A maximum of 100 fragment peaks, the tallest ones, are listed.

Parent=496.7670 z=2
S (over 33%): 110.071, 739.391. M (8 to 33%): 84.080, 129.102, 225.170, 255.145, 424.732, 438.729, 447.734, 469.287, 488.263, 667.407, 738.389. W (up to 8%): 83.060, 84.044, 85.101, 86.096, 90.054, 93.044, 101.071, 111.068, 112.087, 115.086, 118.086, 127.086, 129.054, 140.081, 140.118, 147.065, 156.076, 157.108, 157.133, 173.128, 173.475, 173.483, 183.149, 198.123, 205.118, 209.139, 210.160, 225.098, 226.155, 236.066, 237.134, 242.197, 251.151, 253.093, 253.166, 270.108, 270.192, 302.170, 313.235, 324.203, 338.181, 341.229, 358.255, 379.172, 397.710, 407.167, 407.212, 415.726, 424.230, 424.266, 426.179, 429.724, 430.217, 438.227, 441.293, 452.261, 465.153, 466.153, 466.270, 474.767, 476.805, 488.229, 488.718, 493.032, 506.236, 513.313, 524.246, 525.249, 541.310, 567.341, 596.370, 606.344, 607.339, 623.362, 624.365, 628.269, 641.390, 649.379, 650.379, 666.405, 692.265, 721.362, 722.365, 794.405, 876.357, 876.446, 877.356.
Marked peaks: {"84.044": "imm(Q-17)", "86.096": "imm(L/I)", "101.071": "imm(Q)", "110.071": "imm(H)", "112.087": "imm(R-17)", "118.086": "y1", "237.134": "y2-18", "242.197": "a2", "253.166": "b2-17", "255.145": "y2", "270.108": "internal PGD", "270.192": "b2", "313.235": "a3", "324.203": "b3-17", "341.229": "b3", "407.167": "internal PGDH", "438.227": "b8^2", "441.293": "a4", "452.261": "b4-17", "469.287": "b4", "506.236": "y5-18", "524.246": "y5", "623.362": "b6", "721.362": "b7-17", "738.389": "b7"}
Proposed peptide: RIAQPGDHV, confident, 99%
Mods: none; Theoretical neutral mass: 991.5199 Da; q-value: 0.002; Protein: DNA replication licensing factor MCM7 (MCM7, P33993); Residues: 263-271; Order not shown by the fragments: R1-I2, P5-G6

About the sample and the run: The sample analysed here came from Homo sapiens. Sample conditions: run type: fraction series; strain: SK-N-MC expressing HLA-A*02:01; material: cells; health: Ewing sarcoma; treatment: interferon gamma; dose: 100 IU/mL; time: 24 h; extract: HLA class I peptides (bb7.2 immunoprecipitation); fraction: 10. Proteolytic digestion was not part of the sample preparation. Spectra were recorded on Orbitrap Fusion using HCD fragmentation.